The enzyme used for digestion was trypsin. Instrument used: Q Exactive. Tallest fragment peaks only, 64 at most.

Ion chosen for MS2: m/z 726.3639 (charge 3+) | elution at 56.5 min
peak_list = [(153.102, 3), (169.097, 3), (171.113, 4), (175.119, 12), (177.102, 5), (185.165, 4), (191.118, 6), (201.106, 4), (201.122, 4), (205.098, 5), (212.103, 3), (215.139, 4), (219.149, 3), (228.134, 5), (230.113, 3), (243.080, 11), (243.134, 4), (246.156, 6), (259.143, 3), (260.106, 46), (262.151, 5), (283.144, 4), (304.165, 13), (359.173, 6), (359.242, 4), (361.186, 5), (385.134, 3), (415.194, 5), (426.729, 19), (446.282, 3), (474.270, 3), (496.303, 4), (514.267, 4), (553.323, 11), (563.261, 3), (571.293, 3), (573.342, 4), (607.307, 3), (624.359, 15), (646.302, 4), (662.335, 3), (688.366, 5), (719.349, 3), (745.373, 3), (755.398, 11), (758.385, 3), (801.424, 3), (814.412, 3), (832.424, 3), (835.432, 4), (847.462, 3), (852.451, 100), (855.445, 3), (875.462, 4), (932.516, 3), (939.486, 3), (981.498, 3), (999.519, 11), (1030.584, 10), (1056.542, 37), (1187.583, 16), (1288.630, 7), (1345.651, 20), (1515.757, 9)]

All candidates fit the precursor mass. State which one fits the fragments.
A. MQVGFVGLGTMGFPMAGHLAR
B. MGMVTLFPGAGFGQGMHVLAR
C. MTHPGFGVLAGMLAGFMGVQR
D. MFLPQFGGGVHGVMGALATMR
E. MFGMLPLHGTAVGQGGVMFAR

MQVGFVGLGTMGFPMAGHLAR (A). Totals of matched b and y ions: 21 for A, 3 for B, 1 for C, 1 for D and 2 for E.

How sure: 99%
Marked peaks:
ion	m/z
y_1	175.119
y_2	246.156
y_3	359.242
y_4	496.303
y_5	553.323
y_6	624.359
y_7	755.398
y_8	852.451
y_8²⁺	426.729
y_9	999.519
y_10	1056.542
y_11	1187.583
y_12	1288.630
y_13	1345.651
y_15	1515.757
y_15²⁺	758.385
b_2	260.106
b_3	359.173
b_5	563.261
b_6	662.335
b_7	719.349
y_8-NH3	835.432
b_2-NH3	243.080
internal GL	171.113
internal GF-CO	177.102
internal GF	205.098
internal QV	228.134
internal VGF	304.165
internal GFVG	361.186
internal PMAGHL	607.307